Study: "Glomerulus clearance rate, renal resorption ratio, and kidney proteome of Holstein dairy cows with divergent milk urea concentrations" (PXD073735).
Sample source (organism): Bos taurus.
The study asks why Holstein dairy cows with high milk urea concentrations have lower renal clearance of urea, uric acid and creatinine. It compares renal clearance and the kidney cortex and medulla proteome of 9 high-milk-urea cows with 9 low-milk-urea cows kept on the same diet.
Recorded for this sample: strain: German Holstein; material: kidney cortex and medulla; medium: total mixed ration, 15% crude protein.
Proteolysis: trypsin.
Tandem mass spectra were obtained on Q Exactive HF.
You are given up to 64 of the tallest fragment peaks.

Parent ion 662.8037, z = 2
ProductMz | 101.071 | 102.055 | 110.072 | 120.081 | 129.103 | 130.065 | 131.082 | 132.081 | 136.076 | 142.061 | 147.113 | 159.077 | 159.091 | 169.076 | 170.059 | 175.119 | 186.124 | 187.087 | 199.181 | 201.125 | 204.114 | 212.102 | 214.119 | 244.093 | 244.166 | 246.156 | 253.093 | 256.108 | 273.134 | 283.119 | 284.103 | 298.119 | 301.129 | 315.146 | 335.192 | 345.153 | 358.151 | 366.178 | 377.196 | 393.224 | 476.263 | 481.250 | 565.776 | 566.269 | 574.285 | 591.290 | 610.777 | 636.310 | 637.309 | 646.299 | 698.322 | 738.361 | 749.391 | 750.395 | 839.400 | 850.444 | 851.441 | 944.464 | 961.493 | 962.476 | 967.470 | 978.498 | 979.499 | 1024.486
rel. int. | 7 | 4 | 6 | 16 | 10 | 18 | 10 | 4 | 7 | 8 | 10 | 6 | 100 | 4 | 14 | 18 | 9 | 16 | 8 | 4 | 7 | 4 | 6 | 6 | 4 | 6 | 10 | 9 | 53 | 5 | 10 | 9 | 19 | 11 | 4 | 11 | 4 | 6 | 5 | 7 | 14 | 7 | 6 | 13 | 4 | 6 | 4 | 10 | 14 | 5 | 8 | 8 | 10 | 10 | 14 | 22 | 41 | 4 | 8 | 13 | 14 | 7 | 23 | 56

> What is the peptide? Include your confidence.
* NWGGATFDVAMR | confident

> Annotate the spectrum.
y1 at 175.12, y3 at 377.20, y4 at 476.26, y5 at 591.29, y6 at 738.36, y7 at 839.40, y9 at 967.47, y10 at 1024.49, b2 at 301.13, b3 at 358.15, b2-H2O at 283.12, b2-NH3 at 284.10, a2 at 273.13, immonium F at 120.08, immonium W at 159.09

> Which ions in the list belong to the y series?
y1, y3, y4, y5, y6, y7, y9 and y10.

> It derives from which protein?
Pyruvate carboxylase, mitochondrial (PC, Q29RK2), residues 606 to 617.

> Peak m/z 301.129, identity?
m/z 301.129 = b2; the first 2 residues (NW), charge 1+.